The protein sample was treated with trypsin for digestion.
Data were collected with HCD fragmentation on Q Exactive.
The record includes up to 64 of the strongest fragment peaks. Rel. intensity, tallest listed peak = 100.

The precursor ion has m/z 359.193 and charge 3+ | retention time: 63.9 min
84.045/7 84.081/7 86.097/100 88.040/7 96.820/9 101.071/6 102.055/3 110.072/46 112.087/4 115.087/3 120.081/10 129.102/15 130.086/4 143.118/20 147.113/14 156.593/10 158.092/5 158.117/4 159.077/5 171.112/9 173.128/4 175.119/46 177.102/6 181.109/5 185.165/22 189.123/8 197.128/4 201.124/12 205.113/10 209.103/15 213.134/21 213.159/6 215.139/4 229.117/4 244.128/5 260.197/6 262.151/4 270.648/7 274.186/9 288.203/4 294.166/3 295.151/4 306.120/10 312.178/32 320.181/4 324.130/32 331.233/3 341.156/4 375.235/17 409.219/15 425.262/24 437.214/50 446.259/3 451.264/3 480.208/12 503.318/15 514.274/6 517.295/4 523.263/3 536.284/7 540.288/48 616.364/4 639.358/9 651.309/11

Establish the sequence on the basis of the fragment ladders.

The precursor ion (m/z 359.193, charge 3+) has a neutral mass of 1074.557 Da.

y series | from C-terminus | start H2O + H+ (19.018):
y1 175.119: +156.101 = R
y2 312.178: +137.059 = H
y3 425.262: +113.084 = L/I
y4 540.288: +115.026 = D
y5 639.358: +99.070 = V
Remaining mass between the last y ion and MH+: 436.21 = a gap, left open

b-ion series, N-terminus onward, starting at 1.007 (a proton):
b2 209.103: +208.096 = a gap that fits A + H (order open)
b3 324.130: +115.027 = D
b4 437.214: +113.084 = L/I
b5 536.284: +99.070 = V
b6 651.309: +115.025 = D
The gap from the last b ion to the whole peptide (MH+, less water) is 406.24, which corresponds to a gap, left open

So far the sequence reads (208.096 Da)DLVDLHR, with masses in place of the unread parts. Leu and Ile weigh the same, so both are written L.

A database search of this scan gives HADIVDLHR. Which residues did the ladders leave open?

208.096 = HA (calculated 208.096)
Whole peptide: calculated 1074.557 Da, measured 1074.557.

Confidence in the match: high, 99%
Marked peaks:
- 86.10: L/I immonium
- 88.04: D immonium
- 110.07: H immonium
- 112.09: R-NH3 immonium
- 156.59: y2++
- 158.09: y1-NH3
- 175.12: y1
- 181.11: a2
- 185.17: internal IV-CO
- 201.12: internal DI-CO
- 209.10: b2
- 213.13: y3++
- 213.16: internal IV
- 229.12: internal DI
- 270.65: y4++
- 294.17: y2-H2O
- 295.15: y2-NH3
- 306.12: b3-H2O
- 312.18: y2
- 320.18: y5++
- 324.13: b3
- 409.22: a4
- 425.26: y3
- 437.21: b4
- 523.26: y4-NH3
- 536.28: b5
- 540.29: y4
- 639.36: y5
- 651.31: b6